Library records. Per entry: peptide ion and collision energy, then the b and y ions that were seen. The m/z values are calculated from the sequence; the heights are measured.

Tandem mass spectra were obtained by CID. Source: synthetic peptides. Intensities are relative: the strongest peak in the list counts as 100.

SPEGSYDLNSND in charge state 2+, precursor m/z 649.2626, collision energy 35
[185.092, 3] = b(2); [248.088, 11] = y(2); [314.135, 7] = b(3)
[335.120, 17] = y(3); [371.156, 8] = b(4); [449.163, 24] = y(4)
[458.188, 23] = b(5); [562.247, 32] = y(5); [621.251, 69] = b(6)
[677.274, 24] = y(6); [736.278, 42] = b(7); [840.337, 28] = y(7)
[849.362, 100] = b(8); [927.369, 6] = y(8); [963.405, 63] = b(9)
[984.391, 7] = y(9); [1050.438, 92] = b(10); [1113.433, 1] = y(10)
[1164.480, 6] = b(11)

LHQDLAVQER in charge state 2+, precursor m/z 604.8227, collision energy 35
[175.119, 2] = y(1); [251.150, 50] = b(2); [304.162, 4] = y(2)
[379.209, 14] = b(3); [415.722, 2] = y(7)++; [432.220, 13] = y(3)
[494.236, 12] = b(4); [531.289, 21] = y(4); [548.281, 65] = y(9)++
[678.357, 13] = b(6); [715.410, 15] = y(6); [777.425, 11] = b(7)
[830.437, 33] = y(7); [905.484, 3] = b(8); [958.495, 100] = y(8)
[1034.526, 4] = b(9)

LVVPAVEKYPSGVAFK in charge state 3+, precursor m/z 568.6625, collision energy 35
[213.160, 10] = b(2); [312.228, 5] = b(3); [353.200, 2] = y(7)++
[500.297, 1] = b(9)++; [648.353, 1] = y(12)++; [696.880, 88] = y(13)++
[705.393, 2] = y(7); [746.414, 100] = y(14)++; [795.948, 6] = y(15)++

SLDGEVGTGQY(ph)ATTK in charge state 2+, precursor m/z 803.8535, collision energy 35
[248.160, 1] = y(2); [316.150, 2] = b(3); [349.208, 5] = y(3)
[373.172, 2] = b(4); [420.245, 5] = y(4); [502.214, 8] = b(5)
[503.716, 2] = y(9)++; [553.250, 4] = y(10)++; [601.283, 15] = b(6)
[617.771, 3] = y(11)++; [646.282, 8] = y(12)++; [658.304, 9] = b(7)
[663.275, 11] = y(5); [703.795, 15] = y(13)++; [759.352, 15] = b(8)
[760.337, 8] = y(14)++; [791.333, 5] = y(6); [816.373, 1] = b(9)
[848.355, 34] = y(7); [944.432, 3] = b(10); [949.403, 16] = y(8)
[1006.424, 100] = y(9); [1105.493, 40] = y(10); [1187.462, 3] = b(11)
[1234.535, 2] = y(11); [1258.499, 6] = b(12); [1291.557, 6] = y(12)
[1359.546, 2] = b(13); [1406.583, 3] = y(13); [1460.594, 2] = b(14)

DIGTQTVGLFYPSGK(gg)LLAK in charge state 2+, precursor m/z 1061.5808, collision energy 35
[331.234, 1] = y(3); [387.187, 2] = b(4); [444.318, 4] = y(4)
[515.246, 2] = b(5); [616.294, 4] = b(6); [686.456, 2] = y(5)
[704.403, 2] = y(12)++; [715.362, 9] = b(7); [743.477, 4] = y(6)
[753.938, 4] = y(13)++; [772.384, 5] = b(8); [804.461, 2] = y(14)++
[830.509, 3] = y(7); [868.491, 10] = y(15)++; [885.468, 11] = b(9)
[896.467, 2] = b(16)++; [919.015, 3] = y(16)++; [927.562, 93] = y(8)
[947.525, 13] = y(17)++; [953.009, 3] = b(17)++; [988.528, 3] = b(18)++
[1004.067, 6] = y(18)++; [1032.536, 15] = b(10); [1090.625, 65] = y(9)
[1195.599, 14] = b(11); [1237.694, 60] = y(10); [1292.652, 1] = b(12)
[1350.778, 16] = y(11); [1407.799, 100] = y(12); [1506.868, 14] = y(13)
[1607.916, 13] = y(14); [1678.844, 2] = b(15); [1791.928, 2] = b(16)
[1905.012, 2] = b(17); [1976.049, 1] = b(18)

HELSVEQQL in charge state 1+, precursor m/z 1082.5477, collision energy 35
[380.193, 6] = b(3); [388.219, 2] = y(3); [467.225, 4] = b(4)
[566.293, 20] = b(5); [616.330, 1] = y(5); [695.336, 46] = b(6)
[703.362, 6] = y(6); [816.446, 20] = y(7); [823.394, 59] = b(7)
[945.489, 6] = y(8); [951.453, 100] = b(8)

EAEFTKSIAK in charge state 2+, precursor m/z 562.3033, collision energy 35
[201.087, 12] = b(2); [218.150, 8] = y(2); [273.684, 2] = y(5)++
[324.208, 4] = y(6)++; [330.130, 14] = b(3); [331.234, 8] = y(3)
[353.674, 2] = b(6)++; [397.742, 22] = y(7)++; [418.266, 38] = y(4)
[453.732, 50] = b(8)++; [462.263, 54] = y(8)++; [477.198, 10] = b(4)
[497.782, 100] = y(9)++; [546.361, 22] = y(5); [578.246, 4] = b(5)
[647.409, 50] = y(6); [706.341, 4] = b(6); [794.477, 50] = y(7)
[906.457, 8] = b(8); [923.520, 14] = y(8); [977.494, 22] = b(9)
[994.557, 8] = y(9)

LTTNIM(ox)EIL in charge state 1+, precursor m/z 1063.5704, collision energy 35
[430.230, 1] = b(4); [521.264, 6] = y(4); [543.314, 6] = b(5)
[634.348, 4] = y(5); [690.349, 7] = b(6); [748.391, 3] = y(6)
[819.392, 26] = b(7); [849.439, 5] = y(7); [932.476, 100] = b(8)

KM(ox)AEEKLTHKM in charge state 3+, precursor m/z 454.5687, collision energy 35
[150.058, 11] = y(1); [238.612, 4] = b(4)++; [258.634, 4] = y(4)++
[276.138, 4] = b(2); [278.153, 27] = y(2); [315.176, 24] = y(5)++
[347.175, 2] = b(3); [367.181, 7] = b(6)++; [379.223, 22] = y(6)++
[415.212, 33] = y(3); [423.723, 20] = b(7)++; [443.744, 76] = y(7)++
[474.247, 2] = b(8)++; [476.217, 33] = b(4); [516.260, 38] = y(4)
[542.776, 71] = b(9)++; [543.784, 24] = y(9)++; [605.260, 18] = b(5)
[606.824, 100] = b(10)++; [617.302, 56] = y(10)++; [629.344, 24] = y(5)
[733.355, 13] = b(6)

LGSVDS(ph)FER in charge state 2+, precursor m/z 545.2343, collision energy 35
[171.113, 4] = b(2); [175.119, 12] = y(1); [258.145, 11] = b(3)
[304.162, 9] = y(2); [309.618, 1] = y(4)++; [357.213, 11] = b(4)
[416.665, 16] = y(6)++; [451.230, 100] = y(3); [460.181, 21] = y(7)++
[472.240, 15] = b(5); [488.692, 32] = y(8)++; [618.228, 18] = y(4)
[639.239, 2] = b(6); [733.255, 32] = y(5); [832.324, 9] = y(6)
[915.350, 3] = b(8); [919.356, 12] = y(7); [976.377, 11] = y(8)

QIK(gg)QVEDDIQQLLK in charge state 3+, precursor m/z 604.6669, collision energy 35
[242.150, 7] = b(2); [242.648, 3] = b(3)++; [260.197, 31] = y(2)
[306.677, 3] = b(4)++; [315.203, 4] = y(5)++; [356.211, 3] = b(5)++
[371.745, 14] = y(6)++; [373.281, 14] = y(3); [420.732, 5] = b(6)++
[429.258, 4] = y(7)++; [478.246, 8] = b(7)++; [484.288, 7] = b(3)
[486.772, 18] = y(8)++; [501.340, 41] = y(4); [535.759, 13] = b(8)++
[551.293, 13] = y(9)++; [612.346, 8] = b(4); [629.398, 100] = y(5)
[656.331, 11] = b(10)++; [664.856, 4] = y(11)++; [711.415, 13] = b(5)
[720.360, 4] = b(11)++; [742.482, 27] = y(6); [776.902, 29] = b(12)++
[785.925, 41] = y(12)++; [833.444, 47] = b(13)++; [840.457, 2] = b(6)
[842.467, 3] = y(13)++; [857.509, 19] = y(7); [955.484, 5] = b(7)
[972.536, 62] = y(8); [1070.511, 3] = b(8); [1101.579, 13] = y(9)
[1200.647, 2] = y(10)

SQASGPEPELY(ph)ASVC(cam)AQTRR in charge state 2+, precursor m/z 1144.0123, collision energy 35
[432.268, 7] = y(3); [560.326, 8] = y(4); [631.363, 5] = y(5)
[646.284, 3] = y(10)++; [657.284, 7] = b(7); [702.826, 10] = y(11)++
[754.337, 2] = b(8); [791.394, 16] = y(6); [815.874, 23] = y(13)++
[883.379, 9] = b(9); [890.463, 11] = y(7); [957.432, 56] = y(16)++
[977.495, 20] = y(8); [996.463, 16] = b(10); [1000.948, 33] = y(17)++
[1036.467, 31] = y(18)++; [1048.532, 23] = y(9); [1056.956, 5] = b(19)++
[1100.496, 6] = y(19)++; [1239.493, 2] = b(11); [1291.561, 20] = y(10)
[1310.530, 8] = b(12); [1404.645, 46] = y(11); [1496.630, 6] = b(14)
[1533.688, 7] = y(12); [1630.741, 100] = y(13); [1727.698, 5] = b(16)
[1759.783, 1] = y(14); [1856.836, 2] = y(15); [1956.804, 1] = b(18)